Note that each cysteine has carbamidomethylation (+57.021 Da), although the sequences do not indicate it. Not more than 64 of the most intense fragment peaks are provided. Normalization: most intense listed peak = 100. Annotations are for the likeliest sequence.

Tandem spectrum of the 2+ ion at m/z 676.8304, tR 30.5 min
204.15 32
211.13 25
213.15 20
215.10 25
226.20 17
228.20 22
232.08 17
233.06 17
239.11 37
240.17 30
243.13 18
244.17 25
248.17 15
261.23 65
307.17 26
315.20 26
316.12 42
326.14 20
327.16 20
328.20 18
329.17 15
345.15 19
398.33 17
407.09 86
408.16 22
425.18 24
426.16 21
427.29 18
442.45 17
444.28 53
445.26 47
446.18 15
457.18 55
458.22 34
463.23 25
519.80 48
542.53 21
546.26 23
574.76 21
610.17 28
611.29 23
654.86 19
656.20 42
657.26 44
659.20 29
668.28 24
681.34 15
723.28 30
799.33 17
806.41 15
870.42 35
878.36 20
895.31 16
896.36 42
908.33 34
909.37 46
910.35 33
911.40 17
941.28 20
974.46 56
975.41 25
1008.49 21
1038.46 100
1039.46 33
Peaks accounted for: 248.17: y2, 463.23: y4, 610.17: y5, 723.28: y6, 870.42: y7, 941.28: y8, 1038.46: y9, 519.80: y9²⁺, 315.20: b3, 345.15: y3-NH3, 1039.46: y9 13C
Match: DAQPAFIM[+15.9949]TNTK, fairly confident; [-17.0265]-QQWQGAVDPVGGK, doubtful
More than one sequence is compatible with the scan.
Modified residues: oxidation on M8
Chemical formula: C58H93N15O20S
Calculated monoisotopic mass: 1351.6442 Da
Mass error: +1.5 ppm
Share of listed intensity explained: 20%
Bond coverage: 7 of 11
Neutral mass: 1351.646 Da
Stretches of unproven order: D1-Q3, T9-N10, T11-K12

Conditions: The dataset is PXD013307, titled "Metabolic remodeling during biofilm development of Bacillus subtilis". Species: Bacillus subtilis subsp. subtilis NCIB 3610 = ATCC 6051 = DSM 10. The sample: strain: NCIB 3610; material: pellicle biofilm cells; time: 32 h. Peptides were generated by digestion with trypsin. Fragmentation: HCD. Fragment masses are of low resolution, good to about 0.5 m/z.